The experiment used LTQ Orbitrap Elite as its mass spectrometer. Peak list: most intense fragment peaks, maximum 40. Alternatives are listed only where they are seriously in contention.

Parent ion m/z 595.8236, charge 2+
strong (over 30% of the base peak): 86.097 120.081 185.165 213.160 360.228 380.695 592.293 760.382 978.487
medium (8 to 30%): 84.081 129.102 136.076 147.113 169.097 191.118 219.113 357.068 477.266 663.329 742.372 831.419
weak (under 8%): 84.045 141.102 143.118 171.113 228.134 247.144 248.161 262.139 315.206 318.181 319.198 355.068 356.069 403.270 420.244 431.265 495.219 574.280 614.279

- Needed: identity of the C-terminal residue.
  K = lysine.

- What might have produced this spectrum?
  LVFAPAN[Deamidated]GTATK (very strong, 99%)

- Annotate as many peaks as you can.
  84.081: Imm-K-NH3; 86.097: Imm-L/I; 120.081: Imm-F; 129.102: y1-H2O; 141.102: AP-CO internal; 147.113: y1; 169.097: AP internal; 185.165: a2; 191.118: FA-CO internal; 213.160: b2; 219.113: FA internal; 247.144: VF internal; 248.161: y2; 318.181: VFA internal; 319.198: y3; 360.228: b3; 380.695: y8++; 403.270: a4; 420.244: y4; 431.265: b4; 477.266: y5; 574.280: y6-H2O; 592.293: y6; 663.329: y7; 742.372: y8-H2O; 760.382: y8; 831.419: y9; 978.487: y10

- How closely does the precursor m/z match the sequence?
  Computed m/z 595.8244, giving -1.4 ppm error.

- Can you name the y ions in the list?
  y1, y2, y3, y4, y5, y6, y7, y8, y9 and y10.

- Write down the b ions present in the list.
  b2, b3 and b4.